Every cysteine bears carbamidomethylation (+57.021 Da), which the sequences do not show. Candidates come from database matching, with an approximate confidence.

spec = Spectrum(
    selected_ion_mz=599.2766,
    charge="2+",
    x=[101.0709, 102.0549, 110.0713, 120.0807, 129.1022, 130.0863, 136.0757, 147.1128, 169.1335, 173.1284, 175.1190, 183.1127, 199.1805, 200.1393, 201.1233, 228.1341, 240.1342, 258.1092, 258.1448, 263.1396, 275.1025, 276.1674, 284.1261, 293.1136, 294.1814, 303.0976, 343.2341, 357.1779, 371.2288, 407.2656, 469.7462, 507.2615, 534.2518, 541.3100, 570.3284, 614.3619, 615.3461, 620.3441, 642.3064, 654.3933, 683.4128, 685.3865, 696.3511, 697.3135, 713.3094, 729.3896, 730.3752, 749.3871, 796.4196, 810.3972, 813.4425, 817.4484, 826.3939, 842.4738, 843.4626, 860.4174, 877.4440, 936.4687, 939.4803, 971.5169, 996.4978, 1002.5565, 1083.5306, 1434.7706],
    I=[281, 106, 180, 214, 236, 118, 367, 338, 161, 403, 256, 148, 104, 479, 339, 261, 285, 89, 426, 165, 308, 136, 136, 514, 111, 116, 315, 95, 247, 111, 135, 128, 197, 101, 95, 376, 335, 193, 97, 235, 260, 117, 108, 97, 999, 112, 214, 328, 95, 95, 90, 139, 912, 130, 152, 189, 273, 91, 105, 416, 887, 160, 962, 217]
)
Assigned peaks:
- y1, 147.1128
- b2, 275.1025
- y1-H2O, 129.1022
- y1-NH3, 130.0863
- Q immonium, 101.0709
- Y immonium, 136.0757
First choice: (pyro)-QYQDAALYDK, 0.60; or none of these, 0.40
Precursor neutral mass: 1196.539 Da

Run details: Sample source (organism): Nicotiana benthamiana. The peptides come from proteins digested with trypsin. Note that fragments of known charge are reported as if singly charged.